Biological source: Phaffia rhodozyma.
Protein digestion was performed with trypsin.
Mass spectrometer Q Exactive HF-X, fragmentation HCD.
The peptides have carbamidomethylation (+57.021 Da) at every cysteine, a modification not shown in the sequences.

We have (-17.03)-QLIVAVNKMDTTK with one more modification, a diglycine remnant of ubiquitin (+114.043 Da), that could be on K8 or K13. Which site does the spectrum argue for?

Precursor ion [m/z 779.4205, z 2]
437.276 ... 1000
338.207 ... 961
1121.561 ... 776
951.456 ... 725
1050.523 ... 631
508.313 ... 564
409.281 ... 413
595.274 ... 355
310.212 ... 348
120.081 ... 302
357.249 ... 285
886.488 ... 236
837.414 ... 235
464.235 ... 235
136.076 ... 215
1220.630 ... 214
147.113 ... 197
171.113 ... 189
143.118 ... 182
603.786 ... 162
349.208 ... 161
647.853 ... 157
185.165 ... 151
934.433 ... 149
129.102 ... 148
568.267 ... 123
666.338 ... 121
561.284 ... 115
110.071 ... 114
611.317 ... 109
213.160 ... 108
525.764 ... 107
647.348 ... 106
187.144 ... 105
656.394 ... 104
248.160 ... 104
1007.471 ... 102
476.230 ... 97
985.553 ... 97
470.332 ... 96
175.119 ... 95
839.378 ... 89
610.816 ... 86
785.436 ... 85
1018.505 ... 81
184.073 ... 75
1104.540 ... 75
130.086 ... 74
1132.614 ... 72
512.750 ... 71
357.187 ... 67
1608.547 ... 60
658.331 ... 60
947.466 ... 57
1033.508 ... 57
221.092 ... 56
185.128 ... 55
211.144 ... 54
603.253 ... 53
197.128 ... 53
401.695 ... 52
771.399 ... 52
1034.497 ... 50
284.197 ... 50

Site = K8; peptide = (-17.03)-QLIVAVNK(+114.04)MDTTK. For y1 at 147.113, y4 at 464.235 and y5 at 595.274, K8 gives a match and placement on K13 gives none.

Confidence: confident
Labelled peaks: y1-H2O (129.102), y1-NH3 (130.086), internal VA-CO (143.118), y1 (147.113), internal VA (171.113), internal IV-CO (185.165), a2 (197.128), internal IV (213.160), y2 (248.160), internal IVA (284.197), a3 (310.212), b3 (338.207), y3 (349.208), internal NK(+114.04) (357.187), a4 (409.281), b4 (437.276), y4 (464.235), y7++ (476.230), b5 (508.313), y8++ (525.764), y9++ (561.284), y5 (595.274), internal NK(+114.04)MD (603.253), y10++ (610.816), y10++ isotope (611.317), y6 (837.414), y7-NH3 (934.433), y7 (951.456), y8 (1050.523), y9-NH3 (1104.540), y9 (1121.561), y10 (1220.630)
Probably co-isolated: YGANPHQAPAQAFVTEGELPIK (3+), giving b2 (221.092), y3 (357.249), y4 (470.332), y6 (656.394), y7 (785.436), b8 (839.378), y8 (886.488), y9 (985.553), b10 (1007.471)